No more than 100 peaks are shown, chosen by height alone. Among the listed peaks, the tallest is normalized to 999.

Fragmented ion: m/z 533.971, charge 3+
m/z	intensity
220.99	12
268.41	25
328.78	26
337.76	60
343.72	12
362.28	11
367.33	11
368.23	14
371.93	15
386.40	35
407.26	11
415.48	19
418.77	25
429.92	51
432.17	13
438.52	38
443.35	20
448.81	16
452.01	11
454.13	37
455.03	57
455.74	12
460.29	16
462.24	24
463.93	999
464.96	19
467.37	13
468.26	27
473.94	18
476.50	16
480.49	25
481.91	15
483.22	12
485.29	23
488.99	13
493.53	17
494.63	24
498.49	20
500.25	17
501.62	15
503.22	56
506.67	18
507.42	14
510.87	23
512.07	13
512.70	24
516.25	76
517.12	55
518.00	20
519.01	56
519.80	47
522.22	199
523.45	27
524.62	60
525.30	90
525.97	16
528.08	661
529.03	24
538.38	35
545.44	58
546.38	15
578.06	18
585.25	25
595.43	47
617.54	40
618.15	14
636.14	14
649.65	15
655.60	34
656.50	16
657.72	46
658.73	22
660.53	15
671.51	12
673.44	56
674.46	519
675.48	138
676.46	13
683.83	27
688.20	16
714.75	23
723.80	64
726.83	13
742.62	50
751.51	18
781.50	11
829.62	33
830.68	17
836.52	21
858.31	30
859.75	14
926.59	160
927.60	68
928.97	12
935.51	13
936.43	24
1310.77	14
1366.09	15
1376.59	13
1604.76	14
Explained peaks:
268.41 y2
480.49 y4
595.43 y5
742.62 y6
829.62 y7
926.59 y8
463.93 y8²⁺
545.44 b5
674.46 b6
337.76 b6²⁺
386.40 b7²⁺
429.92 b8²⁺
617.54 b11²⁺
528.08 precursor-H2O³⁺
546.38 b5 M+1
675.48 b6 M+1
830.68 y7 M+1
927.60 y8 M+1
Hits: {"K(+8)PPTLEPSM(ox)DIVLK(+8)": "confident, 99%"}
Mods: a heavy SILAC label on K1, oxidation on M9 and a heavy SILAC label on K14
Formula: C59[13C]12H122N12[15N]4O22S
Calculated monoisotopic mass: 1598.8924 Da
Matched intensity: 58%
Bonds covered: 8 of 13
Protein: Ribosome-binding protein 1 (Rrbp1, Q99PL5)
Protein's organism: Mus musculus
Observed mass: 1598.891 Da

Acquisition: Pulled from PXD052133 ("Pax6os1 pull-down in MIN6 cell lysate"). Species: Mus musculus. Digested with trypsin. The mass spectrometer used was Orbitrap Fusion, with CID as the fragmentation method. Fragment m/z values are accurate only to about 0.5.